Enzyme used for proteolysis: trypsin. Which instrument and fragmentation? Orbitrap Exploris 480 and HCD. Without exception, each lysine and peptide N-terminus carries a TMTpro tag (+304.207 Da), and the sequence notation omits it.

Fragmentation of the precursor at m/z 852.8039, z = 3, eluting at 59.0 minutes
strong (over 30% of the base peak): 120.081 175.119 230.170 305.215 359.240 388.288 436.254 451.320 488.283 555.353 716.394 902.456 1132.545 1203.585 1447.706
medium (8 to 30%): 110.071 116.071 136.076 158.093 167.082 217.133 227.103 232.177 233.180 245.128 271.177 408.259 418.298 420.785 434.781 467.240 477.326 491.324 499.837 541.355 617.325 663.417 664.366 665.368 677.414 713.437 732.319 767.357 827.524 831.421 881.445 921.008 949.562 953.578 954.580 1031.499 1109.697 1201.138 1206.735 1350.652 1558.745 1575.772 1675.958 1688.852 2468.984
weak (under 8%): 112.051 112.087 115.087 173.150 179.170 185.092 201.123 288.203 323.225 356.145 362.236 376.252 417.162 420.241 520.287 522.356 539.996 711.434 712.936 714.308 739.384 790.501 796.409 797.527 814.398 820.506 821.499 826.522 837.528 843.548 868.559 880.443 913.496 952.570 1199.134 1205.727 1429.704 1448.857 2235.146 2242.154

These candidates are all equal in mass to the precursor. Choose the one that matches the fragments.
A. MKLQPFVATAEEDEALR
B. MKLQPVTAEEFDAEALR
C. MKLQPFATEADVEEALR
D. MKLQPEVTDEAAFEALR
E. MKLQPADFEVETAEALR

Candidate C. Matched ions (b and y): 17 for A, 15 for B, 24 for C, 15 for D and 15 for E.

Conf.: 99%
Assigned peaks: {"imm R-NH3": 112.087, "imm F": 120.081, "y1-NH3": 158.093, "y1": 175.119, "internal-PF-CO": 217.133, "internal-PF": 245.128, "y2-NH3": 271.177, "y2": 288.203, "tag ion": 305.215, "y3": 359.240, "a1": 408.259, "internal-TEAD": 417.162, "b2^2": 434.781, "b1": 436.254, "y4": 488.283, "b3^2": 491.324, "b4^2": 555.353, "y5": 617.325, "b6^2": 677.414, "b7^2": 712.936, "y6": 716.394, "y7-NH3": 814.398, "y7": 831.421, "b2": 868.559, "y8": 902.456, "b11^2": 921.008, "y9": 1031.499, "b4": 1109.697, "y10": 1132.545, "y11": 1203.585, "y12": 1350.652, "y13-H2O": 1429.704, "y13": 1447.706, "y14-NH3": 1558.745, "y14": 1575.772, "y15": 1688.852}